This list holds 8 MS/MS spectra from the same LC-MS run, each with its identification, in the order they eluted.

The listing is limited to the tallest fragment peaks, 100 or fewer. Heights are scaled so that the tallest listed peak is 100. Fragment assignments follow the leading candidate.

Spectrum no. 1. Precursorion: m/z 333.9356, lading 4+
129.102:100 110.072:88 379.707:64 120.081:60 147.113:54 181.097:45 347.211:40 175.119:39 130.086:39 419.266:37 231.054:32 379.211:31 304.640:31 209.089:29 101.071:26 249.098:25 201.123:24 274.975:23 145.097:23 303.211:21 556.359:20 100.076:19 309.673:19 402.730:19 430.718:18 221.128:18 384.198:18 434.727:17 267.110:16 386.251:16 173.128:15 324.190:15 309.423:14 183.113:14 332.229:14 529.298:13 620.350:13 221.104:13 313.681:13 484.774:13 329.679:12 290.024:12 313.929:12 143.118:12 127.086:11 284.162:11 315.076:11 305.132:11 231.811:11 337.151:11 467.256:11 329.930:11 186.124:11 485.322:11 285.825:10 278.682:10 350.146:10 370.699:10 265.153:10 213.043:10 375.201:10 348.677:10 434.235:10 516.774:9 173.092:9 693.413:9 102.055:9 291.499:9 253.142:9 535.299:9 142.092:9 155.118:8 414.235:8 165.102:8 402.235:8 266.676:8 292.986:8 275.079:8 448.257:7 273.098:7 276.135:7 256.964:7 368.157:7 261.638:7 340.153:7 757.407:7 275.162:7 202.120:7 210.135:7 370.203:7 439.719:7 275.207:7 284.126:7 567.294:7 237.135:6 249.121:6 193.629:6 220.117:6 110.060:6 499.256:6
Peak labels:
m/z 175.119: y1 +R
m/z 303.211: y2 +K
m/z 275.162: y4(2+) +VM(+15.99)
m/z 620.350: y5 +A
m/z 757.407: y6 +H
m/z 379.211: y6(2+)
m/z 253.142: y6(3+)
m/z 516.774: y8(2+) +FQ
m/z 567.294: y9(2+) +T
m/z 448.257: b4
m/z 386.251: y3-CH4SO
m/z 485.322: y4-CH4SO
m/z 556.359: y5-CH4SO
m/z 693.413: y6-CH4SO
m/z 347.211: y6-CH4SO(2+)
m/z 370.699: y6-NH3(2+)
m/z 434.727: y7-NH3(2+)
m/z 484.774: y8-CH4SO(2+)
m/z 535.299: y9-CH4SO(2+)
m/z 183.113: b2-NH3
m/z 284.162: b3-NH3
m/z 142.092: b3-H2O(2+)
m/z 348.677: b6-NH3(2+)
m/z 384.198: b7-NH3(2+)
m/z 329.679: precursor-NH3(4+)
m/z 101.071: imm Q
m/z 110.072: imm H
m/z 120.081: imm F
m/z 329.930: precursor-NH3(4+) isotope
Best hit: KATFQHAVM(+15.99)KR (near certain, 99%)
Monoisotopic mass: 1331.7132 Da
Bonds covered: 8 of 10
Source protein: Albumin 1 (alb1, P21848)
Organism: Salmo salar
Neutral mass: 1331.713 Da
Order not shown by the fragments: K1-A2, V8-M9

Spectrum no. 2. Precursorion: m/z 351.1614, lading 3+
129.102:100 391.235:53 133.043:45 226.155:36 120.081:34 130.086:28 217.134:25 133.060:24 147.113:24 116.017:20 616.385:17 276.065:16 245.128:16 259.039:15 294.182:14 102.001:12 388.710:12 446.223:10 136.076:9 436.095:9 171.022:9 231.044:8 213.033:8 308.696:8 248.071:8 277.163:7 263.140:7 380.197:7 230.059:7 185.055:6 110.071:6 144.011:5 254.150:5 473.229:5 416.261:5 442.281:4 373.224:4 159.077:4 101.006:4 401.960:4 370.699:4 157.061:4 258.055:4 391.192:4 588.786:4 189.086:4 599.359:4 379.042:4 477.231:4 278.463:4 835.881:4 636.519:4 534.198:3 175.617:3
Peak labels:
m/z 147.113: y1 +K
m/z 294.182: y2 +F
m/z 391.235: y3 +P
m/z 616.385: y5 +PK
m/z 308.696: y5(2+)
m/z 388.710: y6(2+) +C(+57.02)
m/z 446.223: y7(2+) +D
m/z 276.065: b2 +C(+57.02)D
m/z 436.095: b3 +C(+57.02)
m/z 129.102: y1-H2O
m/z 130.086: y1-NH3
m/z 373.224: y3-H2O
m/z 599.359: y5-NH3
m/z 380.197: y6-NH3(2+)
m/z 258.055: b2-H2O
m/z 133.043: a1
m/z 248.071: a2
m/z 217.134: internal-PF-CO
m/z 226.155: internal-PK
m/z 245.128: internal-PF
m/z 120.081: imm F
Best hit: C(+57.02)DC(+57.02)PKPFK (near certain, 99%)
Monoisotopic mass: 1050.4627 Da
Bonds covered: 6 of 7
Source protein: trypsin (habp2, A0A1S3N3C0)
Organism: Salmo salar
Neutral mass: 1050.462 Da
Order not shown by the fragments: P4-K5

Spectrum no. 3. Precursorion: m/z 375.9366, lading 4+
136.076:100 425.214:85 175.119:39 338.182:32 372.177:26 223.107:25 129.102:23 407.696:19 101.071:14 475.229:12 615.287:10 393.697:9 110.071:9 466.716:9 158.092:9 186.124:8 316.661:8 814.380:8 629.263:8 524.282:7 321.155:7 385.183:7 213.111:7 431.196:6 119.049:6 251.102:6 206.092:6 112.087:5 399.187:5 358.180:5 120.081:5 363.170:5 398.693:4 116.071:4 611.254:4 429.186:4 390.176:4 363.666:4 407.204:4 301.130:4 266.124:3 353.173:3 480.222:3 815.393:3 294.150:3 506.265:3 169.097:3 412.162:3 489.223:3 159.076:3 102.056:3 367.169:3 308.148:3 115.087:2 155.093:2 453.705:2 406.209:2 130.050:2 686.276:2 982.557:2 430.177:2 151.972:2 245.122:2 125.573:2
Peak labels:
m/z 175.119: y1 +R
m/z 338.182: y2 +Y
m/z 425.214: y3 +S
m/z 213.111: y3(2+)
m/z 524.282: y4 +V
m/z 186.124: b2 +GK
m/z 615.287: b5 +EYH
m/z 308.148: b5(2+)
m/z 372.177: b6(2+) +Q
m/z 814.380: b7 +A
m/z 407.696: b7(2+)
m/z 489.223: b8(2+) +Y
m/z 158.092: y1-NH3
m/z 321.155: y2-NH3
m/z 407.204: y3-H2O
m/z 169.097: b2-NH3
m/z 363.170: b6-H2O(2+)
m/z 363.666: b6-NH3(2+)
m/z 398.693: b7-H2O(2+)
m/z 480.222: b8-H2O(2+)
m/z 223.107: internal-SY-CO
m/z 251.102: internal-SY
m/z 266.124: internal-HQ
m/z 301.130: internal-YH
m/z 429.186: internal-YHQ
m/z 101.071: imm Q
m/z 102.056: imm E
m/z 110.071: imm H
m/z 112.087: imm R-NH3
m/z 136.076: imm Y
Best hit: GKEYHQAYVSYR (near certain, 99%)
Monoisotopic mass: 1499.7157 Da
Bonds covered: 8 of 11
Source protein: Alpha-2-macroglobulin isoform X2 (LOC106612536, A0ABM3FAW6)
Organism: Salmo salar
Neutral mass: 1499.717 Da
Order not shown by the fragments: G1-K2, E3-H5

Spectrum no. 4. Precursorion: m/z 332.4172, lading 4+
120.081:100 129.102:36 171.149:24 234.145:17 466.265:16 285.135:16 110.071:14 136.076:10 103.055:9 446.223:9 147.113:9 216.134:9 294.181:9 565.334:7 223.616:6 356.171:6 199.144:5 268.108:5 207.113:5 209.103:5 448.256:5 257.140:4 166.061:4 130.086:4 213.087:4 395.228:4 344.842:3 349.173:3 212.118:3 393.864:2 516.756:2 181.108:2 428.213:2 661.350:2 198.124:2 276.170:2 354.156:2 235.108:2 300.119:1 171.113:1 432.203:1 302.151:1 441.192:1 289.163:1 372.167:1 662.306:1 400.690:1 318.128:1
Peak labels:
m/z 147.113: y1 +K
m/z 234.145: y2 +S
m/z 349.173: y3 +D
m/z 446.223: y4 +P
m/z 223.616: y4(2+)
m/z 661.350: y6 +SK
m/z 516.756: y9(2+) +HAY
m/z 344.842: y9(3+)
m/z 393.864: y10(3+) +F
m/z 432.203: b3 +FFH
m/z 129.102: y1-H2O
m/z 130.086: y1-NH3
m/z 216.134: y2-H2O
m/z 428.213: y4-H2O
m/z 181.108: internal-HA-CO
m/z 207.113: internal-AY-CO
m/z 209.103: internal-HA
m/z 213.087: internal-PD
m/z 235.108: internal-AY
m/z 257.140: internal-FH-CO
m/z 285.135: internal-FH
m/z 300.119: internal-PDS
m/z 356.171: internal-FHA
m/z 372.167: internal-HAY
m/z 110.071: imm H
m/z 120.081: imm F
m/z 136.076: imm Y
Best hit: FFHAYSKPDSK (near certain, 99%)
Monoisotopic mass: 1325.6404 Da
Bonds covered: 8 of 10
Neutral mass: 1325.640 Da
Order not shown by the fragments: A4-Y5, S6-K7

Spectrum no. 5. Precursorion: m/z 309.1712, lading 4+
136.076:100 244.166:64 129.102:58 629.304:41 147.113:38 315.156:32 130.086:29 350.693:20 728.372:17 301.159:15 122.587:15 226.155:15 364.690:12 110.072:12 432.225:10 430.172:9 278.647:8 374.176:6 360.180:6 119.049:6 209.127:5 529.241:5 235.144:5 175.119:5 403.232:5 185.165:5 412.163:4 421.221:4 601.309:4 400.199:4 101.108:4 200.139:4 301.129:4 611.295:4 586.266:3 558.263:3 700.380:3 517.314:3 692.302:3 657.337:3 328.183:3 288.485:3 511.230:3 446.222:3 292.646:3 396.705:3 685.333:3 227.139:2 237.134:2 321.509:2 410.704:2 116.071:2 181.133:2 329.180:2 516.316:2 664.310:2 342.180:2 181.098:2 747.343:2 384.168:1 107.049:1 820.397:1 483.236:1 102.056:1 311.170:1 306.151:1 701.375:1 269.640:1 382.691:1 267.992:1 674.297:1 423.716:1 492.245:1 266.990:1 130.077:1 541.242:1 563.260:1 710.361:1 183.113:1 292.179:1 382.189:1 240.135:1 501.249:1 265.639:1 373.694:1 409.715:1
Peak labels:
m/z 147.113: y1 +K
m/z 244.166: y2 +P
m/z 122.587: y2(2+)
m/z 200.139: b2 +AK
m/z 329.180: b3 +E
m/z 492.245: b4 +Y
m/z 629.304: b5 +H
m/z 315.156: b5(2+)
m/z 728.372: b6 +V
m/z 364.690: b6(2+)
m/z 446.222: b7(2+) +Y
m/z 129.102: y1-H2O
m/z 130.086: y1-NH3
m/z 226.155: y2-H2O
m/z 227.139: y2-NH3
m/z 183.113: b2-NH3
m/z 311.170: b3-H2O
m/z 611.295: b5-H2O
m/z 306.151: b5-H2O(2+)
m/z 710.361: b6-H2O
m/z 601.309: a5
m/z 700.380: a6
m/z 237.134: internal-HV
m/z 301.129: internal-YH
m/z 400.199: internal-YHV
m/z 412.163: internal-EYH-H2O
m/z 430.172: internal-EYH
m/z 529.241: internal-EYHV
m/z 558.263: internal-KEYH
m/z 563.260: internal-YHVY
m/z 101.108: imm K
m/z 102.056: imm E
m/z 110.072: imm H
m/z 136.076: imm Y
Best hit: AKEYHVYVPK (near certain, 99%)
Monoisotopic mass: 1232.6554 Da
Bonds covered: 8 of 9
Source protein: Thyroxine-binding globulin (LOC106585699, A0A1S3PJY5)
Organism: Salmo salar
Neutral mass: 1232.656 Da
Order not shown by the fragments: A1-K2

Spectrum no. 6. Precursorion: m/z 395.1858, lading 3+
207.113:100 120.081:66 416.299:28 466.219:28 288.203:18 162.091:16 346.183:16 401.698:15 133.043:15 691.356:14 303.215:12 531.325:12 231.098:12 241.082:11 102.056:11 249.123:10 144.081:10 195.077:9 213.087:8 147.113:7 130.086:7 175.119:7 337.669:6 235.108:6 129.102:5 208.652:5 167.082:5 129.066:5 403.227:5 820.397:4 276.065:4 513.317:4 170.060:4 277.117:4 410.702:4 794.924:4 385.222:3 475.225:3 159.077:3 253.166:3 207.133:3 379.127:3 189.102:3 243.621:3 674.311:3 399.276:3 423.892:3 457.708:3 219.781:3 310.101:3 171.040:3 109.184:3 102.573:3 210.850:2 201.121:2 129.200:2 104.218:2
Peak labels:
m/z 147.113: y1 +K
m/z 303.215: y2 +R
m/z 416.299: y3 +I
m/z 208.652: y3(2+)
m/z 531.325: y4 +D
m/z 691.356: y5 +C(+57.02)
m/z 346.183: y5(2+)
m/z 820.397: y6 +E
m/z 410.702: y6(2+)
m/z 475.225: y7(2+) +E
m/z 235.108: b2 +SF
m/z 129.102: y1-H2O
m/z 130.086: y1-NH3
m/z 399.276: y3-NH3
m/z 513.317: y4-H2O
m/z 337.669: y5-NH3(2+)
m/z 401.698: y6-H2O(2+)
m/z 466.219: y7-H2O(2+)
m/z 207.113: a2
m/z 249.123: internal-FE-CO
m/z 276.065: internal-C(+57.02)D
m/z 277.117: internal-FE
m/z 385.222: internal-DIR
m/z 102.056: imm E
m/z 120.081: imm F
m/z 133.043: imm C(cam)
Best hit: SFEEC(+57.02)DIRK (near certain, 99%)
Monoisotopic mass: 1182.5339 Da
Bonds covered: 7 of 8
Source protein: Alpha-2-HS-glycoprotein 1 (ahsg1, A0A1S3KKE9)
Organism: Salmo salar
Neutral mass: 1182.536 Da
Order not shown by the fragments: S1-F2

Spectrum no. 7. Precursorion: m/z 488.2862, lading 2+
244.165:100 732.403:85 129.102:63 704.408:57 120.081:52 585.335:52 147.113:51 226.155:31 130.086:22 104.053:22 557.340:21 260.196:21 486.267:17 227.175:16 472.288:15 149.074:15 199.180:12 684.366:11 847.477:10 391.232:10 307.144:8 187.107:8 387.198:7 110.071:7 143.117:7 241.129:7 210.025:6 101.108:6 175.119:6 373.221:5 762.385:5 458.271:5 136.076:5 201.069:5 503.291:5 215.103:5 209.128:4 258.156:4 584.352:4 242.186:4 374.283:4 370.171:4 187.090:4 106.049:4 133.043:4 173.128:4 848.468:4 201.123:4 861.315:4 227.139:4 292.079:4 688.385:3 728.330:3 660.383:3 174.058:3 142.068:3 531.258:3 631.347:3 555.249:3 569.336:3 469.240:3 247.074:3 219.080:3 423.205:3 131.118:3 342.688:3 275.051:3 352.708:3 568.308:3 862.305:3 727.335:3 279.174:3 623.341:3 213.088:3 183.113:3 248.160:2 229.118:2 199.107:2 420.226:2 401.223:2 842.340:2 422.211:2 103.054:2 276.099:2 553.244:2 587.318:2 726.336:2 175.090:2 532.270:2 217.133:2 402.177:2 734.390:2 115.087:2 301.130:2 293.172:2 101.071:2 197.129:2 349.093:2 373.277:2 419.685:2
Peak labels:
m/z 147.113: y1 +K
m/z 244.165: y2 +P
m/z 391.232: y3 +F
m/z 258.156: b2 +TR
m/z 387.198: b3 +E
m/z 486.267: b4 +V
m/z 585.335: b5 +V
m/z 293.172: b5(2+)
m/z 732.403: b6 +F
m/z 129.102: y1-H2O
m/z 130.086: y1-NH3
m/z 226.155: y2-H2O
m/z 227.139: y2-NH3
m/z 373.221: y3-H2O
m/z 472.288: y4-H2O
m/z 241.129: b2-NH3
m/z 370.171: b3-NH3
m/z 469.240: b4-NH3
m/z 568.308: b5-NH3
m/z 458.271: a4
m/z 557.340: a5
m/z 704.408: a6
m/z 201.123: internal-EV-CO
m/z 229.118: internal-EV
m/z 101.108: imm K
m/z 120.081: imm F
Best hit: TREVVFPK (near certain, 99%)
Monoisotopic mass: 974.5549 Da
Bonds covered: 6 of 7
Source protein: Heparin cofactor 2 (LOC106580206, A0A1S3NM66)
Organism: Salmo salar
Neutral mass: 974.558 Da
Order not shown by the fragments: T1-R2

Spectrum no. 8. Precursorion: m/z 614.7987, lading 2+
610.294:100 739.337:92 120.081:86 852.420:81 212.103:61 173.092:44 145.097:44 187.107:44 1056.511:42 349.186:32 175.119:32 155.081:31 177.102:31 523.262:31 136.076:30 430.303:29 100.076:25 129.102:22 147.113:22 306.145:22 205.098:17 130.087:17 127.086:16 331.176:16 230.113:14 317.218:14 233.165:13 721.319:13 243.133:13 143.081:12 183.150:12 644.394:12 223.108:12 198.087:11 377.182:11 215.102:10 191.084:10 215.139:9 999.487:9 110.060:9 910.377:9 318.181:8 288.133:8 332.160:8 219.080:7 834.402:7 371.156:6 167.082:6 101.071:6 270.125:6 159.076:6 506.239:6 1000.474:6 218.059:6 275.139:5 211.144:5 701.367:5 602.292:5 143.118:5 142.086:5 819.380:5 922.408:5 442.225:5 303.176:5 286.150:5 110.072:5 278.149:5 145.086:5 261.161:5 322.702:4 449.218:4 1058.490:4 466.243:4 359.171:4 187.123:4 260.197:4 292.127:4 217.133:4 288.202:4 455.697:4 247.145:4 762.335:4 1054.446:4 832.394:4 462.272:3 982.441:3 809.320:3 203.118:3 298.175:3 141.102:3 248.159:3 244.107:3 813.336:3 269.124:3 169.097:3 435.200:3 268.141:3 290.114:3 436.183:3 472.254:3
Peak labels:
m/z 175.119: y1 +R
m/z 303.176: y2 +Q
m/z 466.243: y3 +Y
m/z 523.262: y4 +G
m/z 610.294: y5 +S
m/z 739.337: y6 +E
m/z 852.420: y7 +L
m/z 999.487: y8 +F
m/z 1056.511: y9 +G
m/z 173.092: b2 +AT
m/z 230.113: b3 +G
m/z 377.182: b4 +F
m/z 286.150: y2-NH3
m/z 449.218: y3-NH3
m/z 506.239: y4-NH3
m/z 721.319: y6-H2O
m/z 834.402: y7-H2O
m/z 155.081: b2-H2O
m/z 212.103: b3-H2O
m/z 359.171: b4-H2O
m/z 472.254: b5-H2O
m/z 145.097: a2
m/z 349.186: a4
m/z 159.076: internal-TG
m/z 177.102: internal-GF-CO
m/z 205.098: internal-GF
m/z 215.139: internal-LE-CO
m/z 233.165: internal-FL-CO
m/z 243.133: internal-LE
m/z 261.161: internal-FL
m/z 288.133: internal-TGF-H2O
m/z 292.127: internal-YQ
m/z 306.145: internal-TGF
m/z 318.181: internal-GFL
m/z 436.183: internal-SGYQ
m/z 101.071: imm Q
m/z 120.081: imm F
m/z 136.076: imm Y
Best hit: ATGFLESGYQR (near certain, 99%)
Monoisotopic mass: 1227.5884 Da
Bonds covered: 9 of 10
Source protein: Alpha-2-macroglobulin (LOC106580937, A0ABM3DLD8)
Organism: Salmo salar
Neutral mass: 1227.583 Da
Order not shown by the fragments: A1-T2

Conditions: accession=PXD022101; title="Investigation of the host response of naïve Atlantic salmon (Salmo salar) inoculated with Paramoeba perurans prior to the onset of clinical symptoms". Sample origin: Salmo salar. For digestion, trypsin was used. The measurements used Q Exactive as the mass spectrometer and HCD for fragmentation.